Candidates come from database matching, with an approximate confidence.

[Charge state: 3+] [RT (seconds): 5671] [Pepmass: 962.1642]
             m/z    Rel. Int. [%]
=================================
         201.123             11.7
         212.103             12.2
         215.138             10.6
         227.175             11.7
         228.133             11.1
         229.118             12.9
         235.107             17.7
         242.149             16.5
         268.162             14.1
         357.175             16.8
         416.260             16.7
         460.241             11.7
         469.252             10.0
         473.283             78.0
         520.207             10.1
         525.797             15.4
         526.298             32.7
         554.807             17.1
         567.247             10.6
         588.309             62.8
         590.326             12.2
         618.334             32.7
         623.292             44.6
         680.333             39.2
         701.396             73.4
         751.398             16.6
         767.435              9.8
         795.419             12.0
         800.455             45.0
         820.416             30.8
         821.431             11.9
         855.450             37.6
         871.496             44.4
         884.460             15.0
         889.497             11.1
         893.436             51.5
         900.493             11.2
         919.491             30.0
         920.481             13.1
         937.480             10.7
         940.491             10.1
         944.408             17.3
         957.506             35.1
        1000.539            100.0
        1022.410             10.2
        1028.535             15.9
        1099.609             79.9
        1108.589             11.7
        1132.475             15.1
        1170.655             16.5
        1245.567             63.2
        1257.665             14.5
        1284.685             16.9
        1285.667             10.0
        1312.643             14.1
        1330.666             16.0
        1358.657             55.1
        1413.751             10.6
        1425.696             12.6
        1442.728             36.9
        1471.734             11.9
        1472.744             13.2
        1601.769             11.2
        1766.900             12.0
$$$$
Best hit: YD(cam)LDRPDEALLLENAVEAVLDQGLR 0.20 or YDLDRPDE(cam)ALLLENAVEAVLDQGLR 0.15 or YDLDRPD(cam)EALLLENAVEAVLDQGLR 0.15 or YDLD(cam)RPDEALLLENAVEAVLDQGLR 0.15 or other 0.35
Observed mass: 2883.471 Da
Annotated peaks (first sequence):
LD-CO internal: 201.12
LL internal: 227.18
LD internal: 229.12
LEN internal: 357.18
y4: 473.28
y5: 588.31
b10(2+): 623.29
y6: 701.40
y7: 800.46
y8: 871.50
b15(2+): 893.44
y9: 1000.54
y10: 1099.61
b9: 1132.48
y11: 1170.66
b10: 1245.57
y12: 1284.69
a11: 1330.67
b11: 1358.66
y13: 1413.75
parent(2+): 1442.73
b12: 1471.73
b12 M+1: 1472.74

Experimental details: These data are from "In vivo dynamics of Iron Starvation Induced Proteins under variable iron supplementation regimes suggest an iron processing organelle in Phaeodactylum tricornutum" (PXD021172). Sample source (organism): Phaeodactylum tricornutum. Recorded for this sample: material: cells. Enzyme used for proteolysis: trypsin. Instrument used: Q Exactive Plus.